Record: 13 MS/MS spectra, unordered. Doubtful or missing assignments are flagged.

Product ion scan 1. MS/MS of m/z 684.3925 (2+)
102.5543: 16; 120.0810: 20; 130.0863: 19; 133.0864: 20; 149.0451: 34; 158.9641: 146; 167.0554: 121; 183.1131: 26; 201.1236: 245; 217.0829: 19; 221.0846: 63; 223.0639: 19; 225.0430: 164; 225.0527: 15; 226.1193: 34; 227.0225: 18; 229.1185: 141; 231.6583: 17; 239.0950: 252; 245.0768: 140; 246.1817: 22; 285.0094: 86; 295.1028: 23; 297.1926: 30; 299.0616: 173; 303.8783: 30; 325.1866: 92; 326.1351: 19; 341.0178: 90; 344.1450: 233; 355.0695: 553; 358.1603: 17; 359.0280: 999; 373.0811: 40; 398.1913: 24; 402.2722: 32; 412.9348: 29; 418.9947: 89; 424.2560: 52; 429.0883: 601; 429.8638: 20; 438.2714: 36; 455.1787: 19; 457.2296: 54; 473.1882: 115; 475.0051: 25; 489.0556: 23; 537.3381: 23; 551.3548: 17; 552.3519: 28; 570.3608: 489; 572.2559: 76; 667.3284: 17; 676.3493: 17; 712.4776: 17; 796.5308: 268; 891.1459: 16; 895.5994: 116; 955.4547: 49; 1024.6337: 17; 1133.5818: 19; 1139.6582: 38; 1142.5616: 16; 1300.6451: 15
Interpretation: DLDEVLIPAGVVK, 99%
Modified residues: none; Error: -0.2 ppm; Share of listed intensity explained: 34%; Order not shown by the fragments: D1-L2, P8-A9, G10-V11, V12-K13
Annotation:
570.3608  y(6)
796.5308  y(8)
201.1236  a(2)
344.1450  b(3)
229.1185  b(2)
895.5994  y(9)
473.1882  b(4)
325.1866  int(PAGV)
572.2559  b(5)
457.2296  int(LDEV)
424.2560  int(PAGVV)
1139.6582  y(11)
226.1193  int(PAG)
402.2722  y(4)
246.1817  y(2)
455.1787  b(4)-H2O
130.0863  y(1)-NH3
326.1351  b(3)-H2O
1024.6337  y(10)
667.3284  b(6)-H2O
358.1603  int(LDE)

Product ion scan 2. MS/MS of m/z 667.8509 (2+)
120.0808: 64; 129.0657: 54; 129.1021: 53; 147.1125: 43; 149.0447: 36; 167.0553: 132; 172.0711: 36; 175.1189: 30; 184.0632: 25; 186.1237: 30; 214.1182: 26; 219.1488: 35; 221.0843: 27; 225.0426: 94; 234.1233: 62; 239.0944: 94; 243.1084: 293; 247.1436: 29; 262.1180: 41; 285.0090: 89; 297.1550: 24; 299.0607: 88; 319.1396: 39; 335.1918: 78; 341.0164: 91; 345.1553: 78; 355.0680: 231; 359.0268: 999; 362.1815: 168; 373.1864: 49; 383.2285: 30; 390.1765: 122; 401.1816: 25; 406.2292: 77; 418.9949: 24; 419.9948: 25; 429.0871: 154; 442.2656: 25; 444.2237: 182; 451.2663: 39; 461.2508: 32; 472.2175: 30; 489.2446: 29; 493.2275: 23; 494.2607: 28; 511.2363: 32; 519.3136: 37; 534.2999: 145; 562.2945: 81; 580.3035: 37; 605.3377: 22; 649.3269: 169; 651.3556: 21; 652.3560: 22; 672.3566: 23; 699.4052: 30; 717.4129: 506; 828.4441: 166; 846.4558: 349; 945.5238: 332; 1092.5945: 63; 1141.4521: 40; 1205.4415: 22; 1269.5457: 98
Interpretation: AGNFVEPTLASTK, 99%
Modified residues: none; Error: -0.4 ppm; Share of listed intensity explained: 42%; Order not shown by the fragments: A1-G2, P7-T8, S11-T12
Annotation:
717.4129  y(7)
846.4558  y(8)
945.5238  y(9)
243.1084  b(3)
362.1815  a(4)
828.4441  y(8)-H2O
390.1765  b(4)
335.1918  y(3)
406.2292  y(4)
120.0808  imm F
1092.5945  y(10)
129.0657  b(2)
129.1021  y(1)-H2O
147.1125  y(1)
319.1396  int(GNF)
519.3136  y(5)
461.2508  a(5)
383.2285  int(PTLA)
472.2175  b(5)-NH3
699.4052  y(7)-H2O
489.2446  b(5)

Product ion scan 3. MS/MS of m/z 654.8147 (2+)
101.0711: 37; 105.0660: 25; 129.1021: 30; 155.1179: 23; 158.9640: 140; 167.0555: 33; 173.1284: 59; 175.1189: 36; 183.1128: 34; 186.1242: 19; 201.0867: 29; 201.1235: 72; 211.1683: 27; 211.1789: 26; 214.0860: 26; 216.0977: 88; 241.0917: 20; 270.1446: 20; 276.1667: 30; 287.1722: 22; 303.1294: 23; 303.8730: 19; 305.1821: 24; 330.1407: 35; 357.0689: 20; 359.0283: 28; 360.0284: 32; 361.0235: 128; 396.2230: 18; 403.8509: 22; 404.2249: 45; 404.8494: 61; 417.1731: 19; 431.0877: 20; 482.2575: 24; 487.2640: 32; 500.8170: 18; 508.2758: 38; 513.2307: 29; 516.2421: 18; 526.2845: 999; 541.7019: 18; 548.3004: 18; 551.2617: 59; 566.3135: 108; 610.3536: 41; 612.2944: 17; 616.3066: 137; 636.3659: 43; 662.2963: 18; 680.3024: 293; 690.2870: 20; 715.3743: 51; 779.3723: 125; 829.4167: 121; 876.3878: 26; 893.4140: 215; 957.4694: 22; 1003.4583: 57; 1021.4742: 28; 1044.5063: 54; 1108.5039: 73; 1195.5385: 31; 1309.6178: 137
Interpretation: LSSQNVEM(ox)QTR, 99%
Modified residues: oxidation on M8; Error: +0.7 ppm; Share of listed intensity explained: 43%; Order not shown by the fragments: none
Annotation:
680.3024  y(5)
893.4140  y(7)
616.3066  y(5)-CH4SO
779.3723  y(6)
829.4167  y(7)-CH4SO
1108.5039  y(9)
201.1235  b(2)
173.1284  a(2)
551.2617  y(4)
1003.4583  y(8)-H2O
1044.5063  y(9)-CH4SO
715.3743  y(6)-CH4SO
404.2249  y(3)
101.0711  imm Q
175.1189  y(1)
330.1407  int(SQN)
183.1128  b(2)-H2O
487.2640  y(4)-CH4SO
1195.5385  y(10)
276.1667  y(2)
513.2307  b(5)-NH3
1021.4742  y(8)
876.3878  y(7)-NH3
303.1294  int(SSQ)
957.4694  y(8)-CH4SO
270.1446  b(3)-H2O
417.1731  int(SSQN)
662.2963  y(5)-H2O
612.2944  b(6)-NH3

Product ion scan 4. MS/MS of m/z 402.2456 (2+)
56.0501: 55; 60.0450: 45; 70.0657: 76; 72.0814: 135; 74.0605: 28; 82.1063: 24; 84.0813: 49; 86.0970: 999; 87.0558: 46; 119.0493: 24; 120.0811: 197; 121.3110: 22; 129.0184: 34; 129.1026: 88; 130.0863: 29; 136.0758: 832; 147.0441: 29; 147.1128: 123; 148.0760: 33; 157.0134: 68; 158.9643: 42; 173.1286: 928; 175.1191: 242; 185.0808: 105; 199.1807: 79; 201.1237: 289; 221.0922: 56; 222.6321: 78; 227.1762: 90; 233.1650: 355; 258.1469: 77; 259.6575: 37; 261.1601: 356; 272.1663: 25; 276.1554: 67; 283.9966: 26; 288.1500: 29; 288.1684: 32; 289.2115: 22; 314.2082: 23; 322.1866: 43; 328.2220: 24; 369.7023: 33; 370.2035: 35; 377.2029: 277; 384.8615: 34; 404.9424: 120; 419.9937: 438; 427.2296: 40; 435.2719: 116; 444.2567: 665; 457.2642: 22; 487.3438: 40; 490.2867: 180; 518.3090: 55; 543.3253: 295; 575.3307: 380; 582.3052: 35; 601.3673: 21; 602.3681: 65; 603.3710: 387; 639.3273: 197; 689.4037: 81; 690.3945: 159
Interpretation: SLLITEK, 99%
Modified residues: none; Error: -4.2 ppm; Share of listed intensity explained: 38%; Order not shown by the fragments: S1-L2
Annotation:
86.0970  imm L/I
173.1286  a(2)
603.3710  y(5)
201.1237  b(2)
377.2029  y(3)
490.2867  y(4)
147.1128  y(1)
129.1026  y(1)-H2O
258.1469  y(2)-H2O
276.1554  y(2)
84.0813  imm K-NH3
60.0450  a(1)
130.0863  y(1)-NH3
74.0605  imm T
328.2220  int(LIT)
314.2082  b(3)
457.2642  int(LITE)

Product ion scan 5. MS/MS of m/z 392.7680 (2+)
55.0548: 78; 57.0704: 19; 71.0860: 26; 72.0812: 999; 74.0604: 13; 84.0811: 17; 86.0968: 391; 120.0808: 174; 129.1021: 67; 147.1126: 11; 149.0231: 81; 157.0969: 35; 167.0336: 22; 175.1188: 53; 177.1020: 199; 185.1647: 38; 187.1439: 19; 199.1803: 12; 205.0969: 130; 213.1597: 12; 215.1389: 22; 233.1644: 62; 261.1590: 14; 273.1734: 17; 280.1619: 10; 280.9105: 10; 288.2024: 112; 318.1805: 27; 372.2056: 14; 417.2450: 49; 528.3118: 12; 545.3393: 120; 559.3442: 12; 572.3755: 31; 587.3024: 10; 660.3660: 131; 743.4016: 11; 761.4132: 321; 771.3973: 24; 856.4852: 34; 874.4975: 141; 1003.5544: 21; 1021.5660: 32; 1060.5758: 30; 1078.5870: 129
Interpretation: IVLALQK, 65%
Annotation:
72.0812  imm V
86.0968  imm L/I
129.1021  y(1)-H2O
185.1647  a(2)
572.3755  y(5)
84.0811  imm K-NH3
213.1597  b(2)
147.1126  y(1)

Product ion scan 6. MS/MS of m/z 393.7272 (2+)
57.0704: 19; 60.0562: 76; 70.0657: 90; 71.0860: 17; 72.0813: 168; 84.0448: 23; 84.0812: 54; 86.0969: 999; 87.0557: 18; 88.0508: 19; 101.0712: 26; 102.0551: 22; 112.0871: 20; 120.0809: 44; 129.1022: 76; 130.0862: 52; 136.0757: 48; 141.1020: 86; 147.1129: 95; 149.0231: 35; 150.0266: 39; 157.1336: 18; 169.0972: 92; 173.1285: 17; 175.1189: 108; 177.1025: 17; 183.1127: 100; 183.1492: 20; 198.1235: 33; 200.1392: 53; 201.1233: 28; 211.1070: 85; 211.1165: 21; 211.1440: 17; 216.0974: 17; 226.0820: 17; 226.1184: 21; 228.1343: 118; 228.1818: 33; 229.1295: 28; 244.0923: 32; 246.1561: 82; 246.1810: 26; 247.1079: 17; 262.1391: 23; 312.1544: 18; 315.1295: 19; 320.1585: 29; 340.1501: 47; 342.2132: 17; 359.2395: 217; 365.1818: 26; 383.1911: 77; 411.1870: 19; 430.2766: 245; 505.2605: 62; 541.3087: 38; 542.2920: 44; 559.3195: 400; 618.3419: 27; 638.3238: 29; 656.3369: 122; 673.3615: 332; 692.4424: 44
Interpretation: LNEALAR, 99%
Modified residues: none; Error: +0.4 ppm; Share of listed intensity explained: 63%; Order not shown by the fragments: none
Annotation:
86.0969  imm L/I
559.3195  y(5)
673.3615  y(6)
430.2766  y(4)
359.2395  y(3)
656.3369  y(6)-NH3
228.1343  b(2)
175.1189  y(1)
211.1070  b(2)-NH3
246.1561  y(2)
200.1392  a(2)
340.1501  b(3)-NH3
542.2920  y(5)-NH3
244.0923  int(NE)
229.1295  y(2)-NH3
84.0448  imm E-H2O
102.0551  imm E
112.0871  imm R-NH3
315.1295  int(NEA)
411.1870  b(4)-NH3
87.0557  imm N
342.2132  y(3)-NH3
216.0974  int(NE-CO)
226.0820  int(NE-H2O)

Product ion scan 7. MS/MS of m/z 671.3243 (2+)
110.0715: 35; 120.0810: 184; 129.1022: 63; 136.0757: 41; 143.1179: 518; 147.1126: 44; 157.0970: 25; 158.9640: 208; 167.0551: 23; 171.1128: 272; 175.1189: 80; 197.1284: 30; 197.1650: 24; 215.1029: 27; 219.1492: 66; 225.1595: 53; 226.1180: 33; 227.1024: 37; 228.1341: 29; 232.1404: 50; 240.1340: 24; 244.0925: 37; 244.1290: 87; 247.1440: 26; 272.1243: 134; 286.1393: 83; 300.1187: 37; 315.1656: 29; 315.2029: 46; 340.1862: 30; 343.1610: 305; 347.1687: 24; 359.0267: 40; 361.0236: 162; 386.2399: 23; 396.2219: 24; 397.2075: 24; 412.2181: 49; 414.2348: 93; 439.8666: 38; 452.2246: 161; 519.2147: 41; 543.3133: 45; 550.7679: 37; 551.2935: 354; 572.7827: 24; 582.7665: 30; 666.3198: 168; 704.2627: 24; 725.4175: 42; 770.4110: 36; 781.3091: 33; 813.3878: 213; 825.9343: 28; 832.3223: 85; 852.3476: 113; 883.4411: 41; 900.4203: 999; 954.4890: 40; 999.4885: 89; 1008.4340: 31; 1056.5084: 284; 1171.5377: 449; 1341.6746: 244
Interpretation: AVDGVSFDVGYGR, 99%
Modified residues: none; Error: -1.5 ppm; Share of listed intensity explained: 69%; Order not shown by the fragments: A1-V2, G10-Y11
Annotation:
900.4203  y(8)
143.1179  a(2)
1171.5377  y(11)
551.2935  y(5)
343.1610  b(4)
1056.5084  y(10)
171.1128  b(2)
813.3878  y(7)
120.0810  imm F
666.3198  y(6)
452.2246  y(4)
272.1243  int(VDG)
999.4885  y(9)
244.1290  int(GVS)
286.1393  b(3)
175.1189  y(1)
129.1022  int(GV-CO)
232.1404  y(2)
136.0757  imm Y
226.1180  int(GVS-H2O)
315.1656  a(4)
215.1029  int(VD)
157.0970  int(GV)

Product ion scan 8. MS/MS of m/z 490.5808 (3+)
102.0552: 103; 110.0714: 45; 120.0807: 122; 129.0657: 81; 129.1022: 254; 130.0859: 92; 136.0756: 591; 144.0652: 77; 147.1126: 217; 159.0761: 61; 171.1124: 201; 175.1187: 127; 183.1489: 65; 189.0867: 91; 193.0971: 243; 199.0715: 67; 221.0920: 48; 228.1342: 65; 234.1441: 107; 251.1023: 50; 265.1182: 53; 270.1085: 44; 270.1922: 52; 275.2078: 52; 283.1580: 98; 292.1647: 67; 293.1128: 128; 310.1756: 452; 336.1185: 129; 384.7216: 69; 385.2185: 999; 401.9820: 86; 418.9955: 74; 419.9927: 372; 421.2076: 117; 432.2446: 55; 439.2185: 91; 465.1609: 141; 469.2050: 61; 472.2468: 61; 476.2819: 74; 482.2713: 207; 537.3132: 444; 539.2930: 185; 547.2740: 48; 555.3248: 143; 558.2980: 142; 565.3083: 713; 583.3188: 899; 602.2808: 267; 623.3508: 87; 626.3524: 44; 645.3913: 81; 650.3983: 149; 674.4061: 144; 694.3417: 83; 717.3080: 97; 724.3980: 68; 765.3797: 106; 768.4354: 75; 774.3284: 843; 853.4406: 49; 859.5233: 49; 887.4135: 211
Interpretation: RLDPTIGDYEYK, 99%
Modified residues: none; Error: +0.5 ppm; Share of listed intensity explained: 64%; Order not shown by the fragments: R1-L2
Annotation:
385.2185  b(3)
583.3188  b(5)
774.3284  y(6)
565.3083  b(5)-H2O
136.0756  imm Y
310.1756  y(2)
602.2808  y(4)
129.1022  y(1)-H2O
147.1126  y(1)
887.4135  y(7)
482.2713  b(4)
171.1124  int(IG)
555.3248  a(5)
465.1609  int(GDYE)
336.1185  int(GDY)
293.1128  int(YE)
421.2076  y(3)-H2O
102.0552  imm E
283.1580  b(5)-H2O 2+
717.3080  y(5)
130.0859  y(1)-NH3
439.2185  y(3)
292.1647  b(5) 2+
265.1182  int(YE-CO)
270.1922  b(2)

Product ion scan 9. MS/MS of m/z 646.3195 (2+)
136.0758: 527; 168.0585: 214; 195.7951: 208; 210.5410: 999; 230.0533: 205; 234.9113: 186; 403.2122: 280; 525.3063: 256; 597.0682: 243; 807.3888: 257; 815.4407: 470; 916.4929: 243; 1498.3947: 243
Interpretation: DPYTGEIIPMR, 90%
Modified residues: none; Error: -2.6 ppm; Share of listed intensity explained: 35%; Order not shown by the fragments: D1-Y3, G5-I8, P9-R11
Annotation:
136.0758  imm Y
815.4407  y(7)
403.2122  y(3)
916.4929  y(8)

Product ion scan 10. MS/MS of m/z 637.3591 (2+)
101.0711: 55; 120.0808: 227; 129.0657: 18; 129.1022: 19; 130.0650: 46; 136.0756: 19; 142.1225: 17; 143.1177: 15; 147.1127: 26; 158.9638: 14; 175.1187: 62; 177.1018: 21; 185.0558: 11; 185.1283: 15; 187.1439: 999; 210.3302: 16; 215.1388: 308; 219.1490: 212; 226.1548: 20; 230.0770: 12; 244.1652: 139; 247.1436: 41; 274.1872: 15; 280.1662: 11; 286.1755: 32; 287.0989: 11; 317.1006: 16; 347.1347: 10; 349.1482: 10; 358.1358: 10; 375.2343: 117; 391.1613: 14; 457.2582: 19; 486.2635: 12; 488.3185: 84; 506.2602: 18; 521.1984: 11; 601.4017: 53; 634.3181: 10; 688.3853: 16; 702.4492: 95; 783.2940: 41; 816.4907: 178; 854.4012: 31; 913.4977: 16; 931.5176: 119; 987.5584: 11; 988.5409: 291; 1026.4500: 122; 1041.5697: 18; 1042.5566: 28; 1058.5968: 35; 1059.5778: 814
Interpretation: LTKAEISELNR, 55%; alternatively LTAKEISELNR, 5%
The peaks leave doubt about the order of one residue pair.
Annotation for the leading candidate:
187.1439  a(2)
1059.5778  y(9)
215.1388  b(2)
175.1187  y(1)
1042.5566  y(9)-NH3
1041.5697  y(9)-H2O

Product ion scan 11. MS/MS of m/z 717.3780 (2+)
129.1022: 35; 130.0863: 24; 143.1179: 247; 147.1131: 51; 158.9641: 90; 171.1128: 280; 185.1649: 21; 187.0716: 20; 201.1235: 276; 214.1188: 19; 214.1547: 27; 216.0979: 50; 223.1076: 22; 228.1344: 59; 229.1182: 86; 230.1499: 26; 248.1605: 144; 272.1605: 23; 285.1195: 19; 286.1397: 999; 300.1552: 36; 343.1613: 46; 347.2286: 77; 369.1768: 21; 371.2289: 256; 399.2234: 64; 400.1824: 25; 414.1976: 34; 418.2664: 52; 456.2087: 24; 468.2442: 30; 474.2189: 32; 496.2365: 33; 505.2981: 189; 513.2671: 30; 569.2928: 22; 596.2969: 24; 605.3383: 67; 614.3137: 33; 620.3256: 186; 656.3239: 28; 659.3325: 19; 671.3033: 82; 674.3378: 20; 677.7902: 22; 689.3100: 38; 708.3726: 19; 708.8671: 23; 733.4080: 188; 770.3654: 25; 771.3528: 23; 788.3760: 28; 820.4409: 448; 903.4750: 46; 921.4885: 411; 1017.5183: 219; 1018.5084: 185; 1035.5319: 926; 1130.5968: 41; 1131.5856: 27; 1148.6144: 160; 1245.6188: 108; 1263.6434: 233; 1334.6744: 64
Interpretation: VADINTSLDSAVTK, 99%
Modified residues: none; Error: +0.4 ppm; Share of listed intensity explained: 89%; Order not shown by the fragments: none
Annotation:
286.1397  b(3)
1035.5319  y(10)
820.4409  y(8)
921.4885  y(9)
171.1128  b(2)
201.1235  int(SL)
371.2289  a(4)
143.1179  a(2)
1263.6434  y(12)
1017.5183  y(10)-H2O
505.2981  y(5)
733.4080  y(7)
620.3256  y(6)
1018.5084  y(10)-NH3
1148.6144  y(11)
248.1605  y(2)
229.1182  int(DI)
347.2286  y(3)
399.2234  b(4)
1334.6744  y(13)
228.1344  int(IN)
418.2664  y(4)
147.1131  y(1)
216.0979  int(NT)
903.4750  y(9)-H2O
343.1613  int(DIN)
1130.5968  y(11)-H2O
300.1552  int(ADI)
129.1022  y(1)-H2O
414.1976  int(ADIN)
614.3137  b(6)
496.2365  b(5)-NH3
513.2671  b(5)
1131.5856  y(11)-NH3
230.1499  y(2)-H2O
130.0863  y(1)-NH3
272.1605  int(AVT)
708.8671  precursor-NH3 2+
187.0716  int(AD)
659.3325  y(13)-NH3 2+
708.3726  precursor-H2O 2+

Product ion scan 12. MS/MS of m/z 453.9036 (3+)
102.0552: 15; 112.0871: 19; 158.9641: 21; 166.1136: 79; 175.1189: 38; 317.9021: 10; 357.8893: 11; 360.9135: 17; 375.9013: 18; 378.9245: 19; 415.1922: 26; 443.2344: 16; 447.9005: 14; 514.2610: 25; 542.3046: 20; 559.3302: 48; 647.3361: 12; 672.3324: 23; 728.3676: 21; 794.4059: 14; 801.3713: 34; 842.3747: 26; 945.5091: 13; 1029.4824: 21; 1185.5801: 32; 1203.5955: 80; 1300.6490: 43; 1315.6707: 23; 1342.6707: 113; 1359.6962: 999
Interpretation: REEVTGEVERR, 99%
Modified residues: none; Error: -0.9 ppm; Share of listed intensity explained: 82%; Order not shown by the fragments: T5-G6, V8-E9
Annotation:
1359.6962  precursor
1203.5955  y(10)
166.1136  y(2) 2+
559.3302  y(4)
175.1189  y(1)
801.3713  b(7)
1185.5801  b(10)
415.1922  b(3)
514.2610  b(4)
672.3324  b(6)
1029.4824  b(9)
728.3676  y(6)-NH3
542.3046  y(4)-NH3
112.0871  imm R-NH3
443.2344  y(3)-NH3
102.0552  imm E
447.9005  precursor-H2O 3+
945.5091  y(8)

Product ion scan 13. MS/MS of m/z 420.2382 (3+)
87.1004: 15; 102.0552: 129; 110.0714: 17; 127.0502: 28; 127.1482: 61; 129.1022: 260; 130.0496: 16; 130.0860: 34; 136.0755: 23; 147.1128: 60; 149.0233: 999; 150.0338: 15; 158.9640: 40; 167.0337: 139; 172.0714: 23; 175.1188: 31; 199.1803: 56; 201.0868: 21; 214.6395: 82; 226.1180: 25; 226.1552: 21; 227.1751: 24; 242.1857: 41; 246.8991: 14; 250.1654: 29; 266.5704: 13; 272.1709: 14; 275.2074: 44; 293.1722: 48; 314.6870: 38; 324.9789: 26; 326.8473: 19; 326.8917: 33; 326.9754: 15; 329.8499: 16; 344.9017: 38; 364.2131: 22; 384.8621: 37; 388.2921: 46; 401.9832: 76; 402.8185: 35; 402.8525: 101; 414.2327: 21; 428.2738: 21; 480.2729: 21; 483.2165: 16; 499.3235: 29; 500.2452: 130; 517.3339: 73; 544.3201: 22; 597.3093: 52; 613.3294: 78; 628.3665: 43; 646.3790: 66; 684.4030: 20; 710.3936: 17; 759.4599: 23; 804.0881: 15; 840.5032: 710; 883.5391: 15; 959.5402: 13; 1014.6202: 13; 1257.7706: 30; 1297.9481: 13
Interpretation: GNKAEIEELKK, 99%
Modified residues: none; Error: -0.1 ppm; Share of listed intensity explained: 28%; Order not shown by the fragments: G1-N2, A4-E5
Annotation:
129.1022  y(1)-H2O
500.2452  b(5)
102.0552  imm E
613.3294  b(6)
517.3339  y(4)
646.3790  y(5)
147.1128  y(1)
388.2921  y(3)
275.2074  y(2)
628.3665  y(5)-H2O
314.6870  y(5)-H2O 2+
130.0860  y(1)-NH3
499.3235  y(4)-H2O
250.1654  y(4)-H2O 2+
172.0714  b(2)
759.4599  y(6)
544.3201  y(9) 2+
480.2729  y(8) 2+
414.2327  precursor-H2O 3+
483.2165  b(5)-NH3
272.1709  a(3)
959.5402  y(8)

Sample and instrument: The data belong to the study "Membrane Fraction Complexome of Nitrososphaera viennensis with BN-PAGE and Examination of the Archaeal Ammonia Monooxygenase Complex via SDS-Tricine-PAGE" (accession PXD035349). The material is from Nitrososphaera viennensis EN76. The protease used was trypsin. Data were collected on Q Exactive HF. The peak lists were processed by MaxQuant, which moves fragments of known charge to their 1+ m/z.